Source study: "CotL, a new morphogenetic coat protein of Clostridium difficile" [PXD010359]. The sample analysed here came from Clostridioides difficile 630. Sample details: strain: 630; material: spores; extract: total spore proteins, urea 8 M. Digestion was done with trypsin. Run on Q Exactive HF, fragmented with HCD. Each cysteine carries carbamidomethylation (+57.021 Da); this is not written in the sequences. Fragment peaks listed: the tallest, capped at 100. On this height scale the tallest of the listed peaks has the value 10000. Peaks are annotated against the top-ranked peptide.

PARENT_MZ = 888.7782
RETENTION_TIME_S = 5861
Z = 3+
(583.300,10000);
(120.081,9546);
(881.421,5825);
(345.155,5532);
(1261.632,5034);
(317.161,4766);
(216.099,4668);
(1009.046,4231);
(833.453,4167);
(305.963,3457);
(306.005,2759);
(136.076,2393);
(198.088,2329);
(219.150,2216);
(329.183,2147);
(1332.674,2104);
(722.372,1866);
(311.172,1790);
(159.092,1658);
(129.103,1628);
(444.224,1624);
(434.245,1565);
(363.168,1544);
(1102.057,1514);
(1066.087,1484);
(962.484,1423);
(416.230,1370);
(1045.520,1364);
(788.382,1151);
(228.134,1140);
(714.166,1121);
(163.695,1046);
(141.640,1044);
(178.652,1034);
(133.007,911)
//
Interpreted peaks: 120.081 is imm F; 129.103 is y1-H2O+; 159.092 is imm W; 198.088 is b3-H2O+; 216.099 is b3+; 228.134 is int(LN); 311.172 is int(LNT-H2O); 329.183 is int(LNT); 345.155 is b4-H2O+; 363.168 is b4+; 444.224 is b5-H2O+; 583.300 is y5+; 788.382 is y14++; 833.453 is y7+; 881.421 is y15++; 962.484 is y8+; 1045.520 is y18++; 1102.057 is y19++; 1261.632 is y11+; 1332.674 is b12+
Likeliest peptide: GGTFVLNTIWDQAGLEEHLPAHMK, probable
Mods: none | Chemical formula: C120H182N32O35S | Matched intensity: 68% | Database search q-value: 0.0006 | Organism: Clostridioides difficile | Observed mass: 2663.313 Da